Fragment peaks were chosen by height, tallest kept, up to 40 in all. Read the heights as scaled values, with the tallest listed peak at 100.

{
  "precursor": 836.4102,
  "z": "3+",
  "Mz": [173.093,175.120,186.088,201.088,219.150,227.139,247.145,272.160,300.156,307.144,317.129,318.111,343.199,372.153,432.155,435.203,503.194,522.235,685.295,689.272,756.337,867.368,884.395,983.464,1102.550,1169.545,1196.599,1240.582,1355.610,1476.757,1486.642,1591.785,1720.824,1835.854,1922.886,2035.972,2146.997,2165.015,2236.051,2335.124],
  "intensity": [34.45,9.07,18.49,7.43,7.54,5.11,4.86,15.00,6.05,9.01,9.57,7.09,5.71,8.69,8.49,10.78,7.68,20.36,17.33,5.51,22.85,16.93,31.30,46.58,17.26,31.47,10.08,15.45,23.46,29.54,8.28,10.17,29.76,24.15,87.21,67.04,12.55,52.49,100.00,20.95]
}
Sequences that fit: {"TAVAELSDEDFARPSGC(cam)AGWLVR": "90%"}
Mods: carbamidomethylation on C17; Molecular formula: C108H167N31O36S; Precursor mass error: +7.1 ppm; Matched intensity: 60%; Bonds covered: 11 of 22; Residues the ladder does not order: T1-A2, F11-R13, P14-V22
Peak assignments: y(20) at 2236.051, y(17) at 1922.886, y(18) at 2035.972, y(19) at 2165.015, b(2) at 173.093, y(15) at 1720.824, y(13) at 1476.757, y(16) at 1835.854, y(21) at 2335.124, y(10) at 1102.550, b(3) at 272.160, y(19)-H2O at 2146.997, y(14) at 1591.785, y(1) at 175.120, int(AE) at 201.088, int(VAE) at 300.156, b(4) at 343.199

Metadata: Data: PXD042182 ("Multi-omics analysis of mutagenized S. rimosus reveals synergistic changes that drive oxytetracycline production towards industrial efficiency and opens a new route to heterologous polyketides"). This one is from Streptomyces rimosus subsp. rimosus. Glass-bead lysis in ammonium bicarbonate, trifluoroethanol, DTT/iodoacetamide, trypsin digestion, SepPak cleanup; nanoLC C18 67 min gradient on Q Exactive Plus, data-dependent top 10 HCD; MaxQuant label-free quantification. Sample conditions: material: cells. Proteolysis: trypsin. Charge deconvolution was applied to those fragments whose charge was readable.